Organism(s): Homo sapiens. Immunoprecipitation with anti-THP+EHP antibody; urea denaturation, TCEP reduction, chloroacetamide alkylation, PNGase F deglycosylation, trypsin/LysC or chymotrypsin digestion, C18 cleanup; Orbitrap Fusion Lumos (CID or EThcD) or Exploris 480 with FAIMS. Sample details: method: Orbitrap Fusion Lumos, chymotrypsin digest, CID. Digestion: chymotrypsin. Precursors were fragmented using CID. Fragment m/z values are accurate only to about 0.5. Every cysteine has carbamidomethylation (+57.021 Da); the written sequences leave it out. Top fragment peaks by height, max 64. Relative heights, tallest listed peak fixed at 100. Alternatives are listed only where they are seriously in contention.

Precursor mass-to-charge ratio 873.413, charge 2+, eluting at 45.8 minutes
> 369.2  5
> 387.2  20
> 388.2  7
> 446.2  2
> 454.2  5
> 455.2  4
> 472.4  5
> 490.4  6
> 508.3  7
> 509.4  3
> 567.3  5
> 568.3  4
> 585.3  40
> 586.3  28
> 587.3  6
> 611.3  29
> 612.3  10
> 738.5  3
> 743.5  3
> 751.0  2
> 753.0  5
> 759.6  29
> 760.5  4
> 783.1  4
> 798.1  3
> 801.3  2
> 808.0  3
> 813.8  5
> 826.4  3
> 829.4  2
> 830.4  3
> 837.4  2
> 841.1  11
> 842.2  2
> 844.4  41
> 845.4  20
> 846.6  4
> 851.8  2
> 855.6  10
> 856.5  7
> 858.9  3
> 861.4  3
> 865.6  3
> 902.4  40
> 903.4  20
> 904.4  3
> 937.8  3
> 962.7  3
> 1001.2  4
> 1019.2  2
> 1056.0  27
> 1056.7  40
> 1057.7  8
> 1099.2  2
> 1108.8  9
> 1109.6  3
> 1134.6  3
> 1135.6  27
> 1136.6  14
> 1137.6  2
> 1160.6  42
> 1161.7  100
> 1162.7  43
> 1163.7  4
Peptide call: DIPRCTTPPPSSGPTY, 50%; another sequence or form, 50%
Fragment matches: y6 611.3 | y9 902.4 | y14²⁺ 759.6 | b6 743.5 | b7 844.4 | b10 1135.6 | b7-H2O 826.4 | y6 iso1 612.3 | b7 iso1 845.4 | y9 iso1 903.4 | b10 iso1 1136.6